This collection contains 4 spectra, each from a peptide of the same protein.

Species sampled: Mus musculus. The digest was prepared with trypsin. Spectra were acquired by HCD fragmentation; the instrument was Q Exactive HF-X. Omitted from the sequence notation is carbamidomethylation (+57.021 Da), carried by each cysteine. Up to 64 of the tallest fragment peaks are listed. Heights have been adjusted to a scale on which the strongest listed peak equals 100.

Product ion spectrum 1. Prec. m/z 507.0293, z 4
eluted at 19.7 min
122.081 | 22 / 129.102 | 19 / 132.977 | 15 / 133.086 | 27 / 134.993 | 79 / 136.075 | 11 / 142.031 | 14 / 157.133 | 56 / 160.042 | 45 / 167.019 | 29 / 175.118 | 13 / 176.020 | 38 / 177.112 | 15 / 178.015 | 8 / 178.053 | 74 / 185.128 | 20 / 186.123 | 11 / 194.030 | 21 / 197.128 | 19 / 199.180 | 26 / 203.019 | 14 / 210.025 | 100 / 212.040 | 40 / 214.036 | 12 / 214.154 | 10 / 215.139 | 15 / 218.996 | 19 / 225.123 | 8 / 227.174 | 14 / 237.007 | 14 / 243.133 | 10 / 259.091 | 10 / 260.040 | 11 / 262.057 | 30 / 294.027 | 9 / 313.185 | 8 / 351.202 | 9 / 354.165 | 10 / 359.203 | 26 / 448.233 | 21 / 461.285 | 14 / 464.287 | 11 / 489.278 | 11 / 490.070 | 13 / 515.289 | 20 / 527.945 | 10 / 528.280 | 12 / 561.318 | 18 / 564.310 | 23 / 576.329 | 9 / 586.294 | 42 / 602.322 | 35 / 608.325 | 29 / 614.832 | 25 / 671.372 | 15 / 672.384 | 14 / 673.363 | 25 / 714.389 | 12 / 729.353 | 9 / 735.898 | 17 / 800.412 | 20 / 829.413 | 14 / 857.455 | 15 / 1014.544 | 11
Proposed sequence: ALQLEELTLGKDKPENAR [0.99]
Explained peaks:
157.133: a2
586.294: y5
614.832: y11(2+)
564.310: y10(2+)
800.412: y14(2+)
185.128: b2
735.898: y13(2+)
671.372: y12(2+)
829.413: y7
175.118: y1
714.389: y6
313.185: b3

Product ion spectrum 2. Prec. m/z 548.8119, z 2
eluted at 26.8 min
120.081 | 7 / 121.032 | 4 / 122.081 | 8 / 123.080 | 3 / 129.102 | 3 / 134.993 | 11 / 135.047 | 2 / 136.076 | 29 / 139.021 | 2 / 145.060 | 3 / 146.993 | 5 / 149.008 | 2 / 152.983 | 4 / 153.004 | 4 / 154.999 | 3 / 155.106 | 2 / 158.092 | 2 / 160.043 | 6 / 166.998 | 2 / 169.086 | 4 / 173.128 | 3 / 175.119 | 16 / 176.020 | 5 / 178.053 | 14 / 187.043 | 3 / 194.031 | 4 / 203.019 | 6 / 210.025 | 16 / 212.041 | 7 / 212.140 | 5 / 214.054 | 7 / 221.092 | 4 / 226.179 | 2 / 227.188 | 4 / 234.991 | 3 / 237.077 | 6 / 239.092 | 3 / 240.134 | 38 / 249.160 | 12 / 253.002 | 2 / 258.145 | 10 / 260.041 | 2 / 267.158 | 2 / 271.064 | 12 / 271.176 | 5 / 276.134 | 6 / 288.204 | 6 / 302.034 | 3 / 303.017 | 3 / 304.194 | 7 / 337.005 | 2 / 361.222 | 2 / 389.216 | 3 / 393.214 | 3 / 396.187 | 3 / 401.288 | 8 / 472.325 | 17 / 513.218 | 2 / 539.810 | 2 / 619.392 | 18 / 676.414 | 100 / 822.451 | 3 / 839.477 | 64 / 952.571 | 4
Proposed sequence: GSLYGFALLR [0.99]
Explained peaks:
676.414: y6
839.477: y7
240.134: b3-18
136.076: imm Y
619.392: y5
472.325: y4
175.119: y1
258.145: b3
401.288: y3
120.081: imm F
276.134: internal GFA
288.204: y2
271.176: y2-17
952.571: y8
221.092: internal YG
389.216: internal GFAL
145.060: b2
822.451: y7-17
158.092: y1-17
539.810: prec-18(2+)

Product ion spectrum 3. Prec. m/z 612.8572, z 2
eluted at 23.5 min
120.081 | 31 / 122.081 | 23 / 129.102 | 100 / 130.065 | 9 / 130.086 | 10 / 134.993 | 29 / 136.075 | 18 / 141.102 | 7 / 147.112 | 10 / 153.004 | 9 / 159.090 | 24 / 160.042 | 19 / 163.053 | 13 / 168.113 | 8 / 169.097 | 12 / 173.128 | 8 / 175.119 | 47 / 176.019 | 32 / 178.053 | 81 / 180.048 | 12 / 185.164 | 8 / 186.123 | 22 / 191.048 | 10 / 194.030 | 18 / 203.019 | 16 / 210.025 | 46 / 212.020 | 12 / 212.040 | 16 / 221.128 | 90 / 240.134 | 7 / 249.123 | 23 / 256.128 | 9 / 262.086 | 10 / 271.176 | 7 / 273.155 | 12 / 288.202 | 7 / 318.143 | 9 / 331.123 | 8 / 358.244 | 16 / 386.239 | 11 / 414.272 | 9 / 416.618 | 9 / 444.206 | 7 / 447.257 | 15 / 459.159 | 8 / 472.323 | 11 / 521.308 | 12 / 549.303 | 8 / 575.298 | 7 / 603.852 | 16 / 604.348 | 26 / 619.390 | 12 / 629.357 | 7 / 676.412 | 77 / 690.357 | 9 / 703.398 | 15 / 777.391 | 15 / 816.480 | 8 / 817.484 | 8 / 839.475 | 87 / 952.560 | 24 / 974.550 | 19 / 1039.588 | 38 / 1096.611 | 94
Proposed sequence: KGSLYGFALLR [0.99]
Explained peaks:
1096.611: y10
839.475: y7
676.412: y6
175.119: y1
1039.588: y9
120.081: imm F
604.348: prec-17(2+)
952.560: y8
186.123: b2
136.075: imm Y
603.852: prec-18(2+)
358.244: a4
521.308: a5
619.390: y5
169.097: b2-17
273.155: b3
472.323: y4
386.239: b4
256.128: b3-17
168.113: b2-18
549.303: b5
288.202: y2
271.176: y2-17

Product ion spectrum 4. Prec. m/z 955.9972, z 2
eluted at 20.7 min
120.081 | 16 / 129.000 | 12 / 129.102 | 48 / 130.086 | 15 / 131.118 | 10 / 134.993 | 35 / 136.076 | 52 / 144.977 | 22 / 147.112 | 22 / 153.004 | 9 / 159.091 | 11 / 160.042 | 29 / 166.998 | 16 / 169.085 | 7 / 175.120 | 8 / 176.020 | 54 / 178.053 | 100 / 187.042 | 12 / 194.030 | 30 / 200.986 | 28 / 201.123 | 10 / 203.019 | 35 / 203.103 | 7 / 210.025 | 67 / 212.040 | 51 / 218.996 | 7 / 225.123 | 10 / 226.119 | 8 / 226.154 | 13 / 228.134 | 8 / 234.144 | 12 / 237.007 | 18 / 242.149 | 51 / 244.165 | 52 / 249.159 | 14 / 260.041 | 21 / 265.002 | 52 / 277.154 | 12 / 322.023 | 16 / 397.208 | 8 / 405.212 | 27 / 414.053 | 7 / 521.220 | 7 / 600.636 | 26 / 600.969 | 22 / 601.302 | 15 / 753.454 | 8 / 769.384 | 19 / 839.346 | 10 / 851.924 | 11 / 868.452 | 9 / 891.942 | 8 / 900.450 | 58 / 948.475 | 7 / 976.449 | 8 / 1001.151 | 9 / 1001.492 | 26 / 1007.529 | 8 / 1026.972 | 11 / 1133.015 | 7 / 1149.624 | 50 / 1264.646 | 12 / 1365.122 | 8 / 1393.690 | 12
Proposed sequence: LQYLEDPALVSSYREK [0.99]
Explained peaks:
136.076: imm Y
242.149: b2
1149.624: y10
129.102: y1-18
405.212: b3
147.112: y1
769.384: y6
130.086: y1-17
1393.690: y12
1264.646: y11
225.123: b2-17
868.452: y7
397.208: internal DPAL
521.220: internal YLED

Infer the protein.
Nephrocystin-3 (Nphp3, Q7TNH6).

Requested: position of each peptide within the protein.
LQYLEDPALVSSYREK (828-843), KGSLYGFALLR (1059-1069), GSLYGFALLR (1060-1069), ALQLEELTLGKDKPENAR (1072-1089).

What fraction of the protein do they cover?
covered=45; length=1325 residues; coverage=3%